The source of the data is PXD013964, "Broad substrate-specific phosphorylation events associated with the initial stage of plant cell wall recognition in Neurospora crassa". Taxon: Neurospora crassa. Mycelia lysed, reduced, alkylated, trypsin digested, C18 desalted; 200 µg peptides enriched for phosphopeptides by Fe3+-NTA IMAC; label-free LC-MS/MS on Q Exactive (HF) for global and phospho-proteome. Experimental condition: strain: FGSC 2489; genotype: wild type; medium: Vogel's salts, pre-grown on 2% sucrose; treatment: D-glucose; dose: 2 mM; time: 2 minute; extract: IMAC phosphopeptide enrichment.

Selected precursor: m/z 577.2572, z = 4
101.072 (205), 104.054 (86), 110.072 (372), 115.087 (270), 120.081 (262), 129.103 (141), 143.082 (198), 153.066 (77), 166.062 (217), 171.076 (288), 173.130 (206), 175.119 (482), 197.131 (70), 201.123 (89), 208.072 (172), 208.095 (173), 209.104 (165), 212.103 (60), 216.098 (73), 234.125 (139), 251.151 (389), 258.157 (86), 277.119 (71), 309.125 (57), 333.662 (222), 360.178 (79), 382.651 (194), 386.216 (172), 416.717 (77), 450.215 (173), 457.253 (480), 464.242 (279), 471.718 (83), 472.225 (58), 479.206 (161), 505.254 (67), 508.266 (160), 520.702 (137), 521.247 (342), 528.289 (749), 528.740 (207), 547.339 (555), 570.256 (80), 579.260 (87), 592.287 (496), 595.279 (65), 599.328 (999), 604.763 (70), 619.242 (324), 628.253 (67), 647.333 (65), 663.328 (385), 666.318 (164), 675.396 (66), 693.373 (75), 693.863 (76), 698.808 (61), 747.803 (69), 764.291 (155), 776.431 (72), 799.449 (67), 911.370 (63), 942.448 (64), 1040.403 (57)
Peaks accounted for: 599.328 y6-CH4SO; 528.289 y5-CH4SO; 592.287 y5; 175.119 y1; 457.253 y4-CH4SO; 663.328 y6; 110.072 H immonium; 521.247 y4; 619.242 b10-H2O^2; 464.242 b4-H3PO4; 115.087 int AA-CO; 120.081 F immonium; 333.662 b6-H3PO4^2; 528.740 b9-H3PO4^2; 173.130 int SI-CO; 101.072 Q immonium; 143.082 int AA; 382.651 b6^2; 450.215 y3; 386.216 y3-CH4SO; 666.318 b6-H3PO4; 764.291 b6; 520.702 b8^2; 201.123 int SI; 579.260 b10-H3PO4^2; 258.157 b2; 104.054 M immonium; 471.718 b8-H3PO4^2; 153.066 y2-NH3^2; 216.098 int NT; 277.119 int FE; 799.449 y8-CH4SO; 628.253 b10^2; 595.279 b5-H3PO4; 911.370 b7; 472.225 b8-H3PO4^2 13C; 1040.403 b8
Rank 1: TRS[Phospho]HMAFENTSTSIAAAQM[Oxidation]R
Match probability: 0.90
Other possibilities: T[Phospho]RSHMAFENTSTSIAAAQM[Oxidation]R - 0.05
These differ only in where the modification sits.
PTMs: phosphorylation on S3 and oxidation on M19
Molecular formula: C90H149N30O35PS2
Calculated mass: 2304.9981 Da
Backbone bonds with an ion: 10 of 19
Neutral mass: 2305.000 Da